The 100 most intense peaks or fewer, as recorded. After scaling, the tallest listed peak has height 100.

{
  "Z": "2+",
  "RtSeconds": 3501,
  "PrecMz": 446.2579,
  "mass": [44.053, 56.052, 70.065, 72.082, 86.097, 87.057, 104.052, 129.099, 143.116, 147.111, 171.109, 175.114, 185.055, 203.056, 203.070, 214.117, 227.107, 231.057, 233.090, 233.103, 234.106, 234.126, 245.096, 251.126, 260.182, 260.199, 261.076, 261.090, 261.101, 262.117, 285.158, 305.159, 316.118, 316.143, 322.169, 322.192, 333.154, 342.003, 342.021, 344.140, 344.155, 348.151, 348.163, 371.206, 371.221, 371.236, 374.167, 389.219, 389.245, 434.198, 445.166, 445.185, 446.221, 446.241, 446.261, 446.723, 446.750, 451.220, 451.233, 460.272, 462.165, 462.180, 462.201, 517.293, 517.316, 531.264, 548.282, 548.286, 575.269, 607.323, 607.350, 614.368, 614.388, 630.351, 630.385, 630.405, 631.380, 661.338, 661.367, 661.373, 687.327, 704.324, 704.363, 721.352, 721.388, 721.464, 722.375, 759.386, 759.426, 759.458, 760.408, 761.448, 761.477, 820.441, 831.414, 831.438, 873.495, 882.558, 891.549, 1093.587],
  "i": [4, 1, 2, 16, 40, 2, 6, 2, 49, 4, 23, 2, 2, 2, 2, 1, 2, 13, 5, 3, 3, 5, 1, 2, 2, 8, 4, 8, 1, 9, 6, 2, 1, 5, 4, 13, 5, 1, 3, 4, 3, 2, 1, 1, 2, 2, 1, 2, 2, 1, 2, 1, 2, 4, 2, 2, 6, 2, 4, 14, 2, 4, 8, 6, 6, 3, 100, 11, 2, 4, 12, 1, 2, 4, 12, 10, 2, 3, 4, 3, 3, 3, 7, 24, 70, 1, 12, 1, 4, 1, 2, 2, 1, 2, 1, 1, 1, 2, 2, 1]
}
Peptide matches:
1. AVNFAEIK	0.99
Modified residues: none
Molecular formula: C41H66N10O12
Monoisotopic mass: 890.4862 Da
Bonds covered: 7 of 7
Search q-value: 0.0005
Protein: Pyruvate dehydrogenase E1 component subunit alpha (Lreu_0631, A5VJ72)
Location: 6-13
Organism: Limosilactobacillus reuteri
Labelled peaks: y6 721.388, a2 143.116, immonium L/I 86.097, b2 171.109, immonium V 72.082, y4 460.272, y5 607.350, y2 260.199, internal-NFAE 462.201, y6-NH3 704.363, b3 285.158, internal-NFA 333.154, y1 147.111, y3-H2O 371.236, y3 389.245, y7 820.441, immonium N 87.057, internal-FAE 348.163

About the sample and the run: The sample: organism: Lactobacillus reuteri; strain: ATCC 23272; material: cell pellet; time: 60 h growth; medium: MRS broth, anaerobic. The digestion used trypsin. Spectrometer: TripleTOF 5600.